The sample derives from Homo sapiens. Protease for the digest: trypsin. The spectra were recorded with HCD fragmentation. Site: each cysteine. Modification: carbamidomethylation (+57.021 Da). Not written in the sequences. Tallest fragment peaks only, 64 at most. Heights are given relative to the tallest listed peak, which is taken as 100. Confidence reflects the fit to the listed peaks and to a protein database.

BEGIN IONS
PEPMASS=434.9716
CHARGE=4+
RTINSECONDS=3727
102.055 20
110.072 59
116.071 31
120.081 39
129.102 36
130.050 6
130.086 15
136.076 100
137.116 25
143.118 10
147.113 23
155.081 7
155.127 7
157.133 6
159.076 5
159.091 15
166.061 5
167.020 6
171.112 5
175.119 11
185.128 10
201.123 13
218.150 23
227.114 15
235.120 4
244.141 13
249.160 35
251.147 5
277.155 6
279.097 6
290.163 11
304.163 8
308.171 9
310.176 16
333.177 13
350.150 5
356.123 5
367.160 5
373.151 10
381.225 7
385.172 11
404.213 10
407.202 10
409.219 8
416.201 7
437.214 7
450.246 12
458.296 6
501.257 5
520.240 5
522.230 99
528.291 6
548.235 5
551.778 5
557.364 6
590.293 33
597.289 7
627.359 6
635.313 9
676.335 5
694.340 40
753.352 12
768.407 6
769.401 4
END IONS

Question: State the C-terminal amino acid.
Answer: It is lysine (K).

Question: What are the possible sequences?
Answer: SRYDITGLHPGTEYK (very high)

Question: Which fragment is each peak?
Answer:
y1+	147.113
y2+	310.176
y5+	597.289
y6+	694.340
y7++	416.201
y9++	501.257
y10++	551.778
b2+	244.141
b3+	407.202
b4+	522.230
b5+	635.313
y1-H2O+	129.102
y1-NH3+	130.086
y6-H2O+	676.335
b2-NH3+	227.114
b11-H2O++	590.293
internal GL-CO	143.118
internal PG	155.081
internal TG	159.076
internal GL	171.112
internal HP	235.120
internal YD	279.097
internal GLH	308.171
internal PGTE	385.172
internal TGLH	409.219
internal PGTEY	548.235
immonium E	102.055
immonium H	110.072
immonium Y	136.076

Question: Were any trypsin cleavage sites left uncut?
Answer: 1 skipped, after R2.

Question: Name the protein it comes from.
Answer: Tenascin-N (TNN, Q9UQP3), residues 406 to 420.